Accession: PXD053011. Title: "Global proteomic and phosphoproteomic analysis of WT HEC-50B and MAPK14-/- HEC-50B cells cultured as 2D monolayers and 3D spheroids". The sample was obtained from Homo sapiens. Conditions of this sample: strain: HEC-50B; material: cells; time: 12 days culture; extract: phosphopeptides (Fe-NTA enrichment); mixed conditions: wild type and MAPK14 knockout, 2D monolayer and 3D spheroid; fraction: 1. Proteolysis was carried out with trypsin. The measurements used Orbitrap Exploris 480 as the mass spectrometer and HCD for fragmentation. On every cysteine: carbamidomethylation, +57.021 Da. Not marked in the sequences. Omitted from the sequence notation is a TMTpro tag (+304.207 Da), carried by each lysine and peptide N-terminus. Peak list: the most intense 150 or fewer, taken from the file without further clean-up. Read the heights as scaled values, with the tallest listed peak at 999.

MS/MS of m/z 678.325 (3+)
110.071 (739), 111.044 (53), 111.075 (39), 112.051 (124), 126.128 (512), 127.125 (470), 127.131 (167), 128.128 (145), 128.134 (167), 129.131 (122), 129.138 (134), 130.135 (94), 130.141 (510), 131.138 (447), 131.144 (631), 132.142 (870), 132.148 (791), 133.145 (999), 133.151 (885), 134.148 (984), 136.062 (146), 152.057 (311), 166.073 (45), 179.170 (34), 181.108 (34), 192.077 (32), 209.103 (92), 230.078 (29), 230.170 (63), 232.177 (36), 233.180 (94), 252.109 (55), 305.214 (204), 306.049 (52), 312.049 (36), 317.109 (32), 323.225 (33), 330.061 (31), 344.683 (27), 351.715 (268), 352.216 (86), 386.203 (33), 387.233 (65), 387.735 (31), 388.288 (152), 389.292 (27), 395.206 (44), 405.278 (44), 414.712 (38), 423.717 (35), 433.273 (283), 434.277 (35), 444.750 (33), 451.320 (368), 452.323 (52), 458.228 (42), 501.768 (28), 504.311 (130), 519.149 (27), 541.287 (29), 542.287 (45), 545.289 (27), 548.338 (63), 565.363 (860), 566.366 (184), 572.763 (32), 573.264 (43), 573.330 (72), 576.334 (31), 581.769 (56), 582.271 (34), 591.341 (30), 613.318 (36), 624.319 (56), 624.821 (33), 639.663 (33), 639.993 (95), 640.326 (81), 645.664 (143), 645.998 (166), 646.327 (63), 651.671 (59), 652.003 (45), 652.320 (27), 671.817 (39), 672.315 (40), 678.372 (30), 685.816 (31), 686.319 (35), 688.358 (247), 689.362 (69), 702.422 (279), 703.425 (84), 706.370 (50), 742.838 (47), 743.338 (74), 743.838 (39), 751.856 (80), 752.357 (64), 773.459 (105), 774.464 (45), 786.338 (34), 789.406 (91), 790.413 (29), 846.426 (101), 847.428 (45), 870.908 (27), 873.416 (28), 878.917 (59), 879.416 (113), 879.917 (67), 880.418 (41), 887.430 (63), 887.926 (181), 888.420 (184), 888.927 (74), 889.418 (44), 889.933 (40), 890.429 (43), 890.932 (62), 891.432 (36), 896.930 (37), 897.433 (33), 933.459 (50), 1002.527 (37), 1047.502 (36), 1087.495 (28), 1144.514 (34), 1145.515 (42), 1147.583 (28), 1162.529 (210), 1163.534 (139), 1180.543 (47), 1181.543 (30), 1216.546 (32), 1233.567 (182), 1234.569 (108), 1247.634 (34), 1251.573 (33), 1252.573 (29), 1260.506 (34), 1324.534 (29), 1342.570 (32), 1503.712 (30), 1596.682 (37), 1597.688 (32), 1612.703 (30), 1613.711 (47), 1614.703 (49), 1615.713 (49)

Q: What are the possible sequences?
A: QAS[+79.9663]DTGSNDAHNK
Probability correct: 95%

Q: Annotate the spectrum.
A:
mz,ion
110.071,Imm-H
111.075,Imm-H isotope
126.128,tag reporter
127.125,tag reporter
127.131,tag reporter
128.128,tag reporter
128.134,tag reporter
129.131,tag reporter
129.138,tag reporter
130.135,tag reporter
130.141,tag reporter
131.138,tag reporter
131.144,tag reporter
132.142,tag reporter
132.148,tag reporter
133.145,tag reporter
133.151,tag reporter
134.148,tag reporter
181.108,internal-AH-CO
209.103,internal-AH
230.078,internal-ND
252.109,internal-HN
305.214,whole tag
317.109,internal-SND
351.715,y3++
352.216,y3++ isotope
387.233,y4++
387.735,y4++ isotope
405.278,a1
433.273,b1
434.277,b1 isotope
444.750,y5++
451.320,y1
452.323,y1 isotope
501.768,y6++
504.311,b2
545.289,y7++
548.338,y2-NH3
565.363,y2
566.366,y2 isotope
573.330,b3-H3PO4
624.319,y9++
624.821,y9++ isotope
645.664,precursor-H3PO4+++
645.998,precursor-H3PO4+++ isotope
672.315,precursor-H2O+++
685.816,b11-H3PO4++
686.319,b11-H3PO4++ isotope
688.358,b4-H3PO4
689.362,b4-H3PO4 isotope
702.422,y3
703.425,y3 isotope
742.838,b12-H3PO4++
743.338,b12-H3PO4++ isotope
743.838,b12-H3PO4++ 2nd isotope
751.856,y12-H3PO4++
752.357,y12-H3PO4++ isotope
773.459,y4
774.464,y4 isotope
786.338,b4
789.406,b5-H3PO4
790.413,b5-H3PO4 isotope
846.426,b6-H3PO4
847.428,b6-H3PO4 isotope
933.459,b7-H3PO4
1002.527,y6
1047.502,b8-H3PO4
1162.529,b9-H3PO4
1163.534,b9-H3PO4 isotope
1233.567,b10-H3PO4
1234.569,b10-H3PO4 isotope
1247.634,y9
1260.506,b9

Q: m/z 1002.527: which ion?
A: The peak at m/z 1002.527 is y6: the last 6 residues (NDAHNK), charge 1+.

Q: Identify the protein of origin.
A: Calpastatin (CAST, P20810), residues 69 to 81.

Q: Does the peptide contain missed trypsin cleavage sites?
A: Count: 0.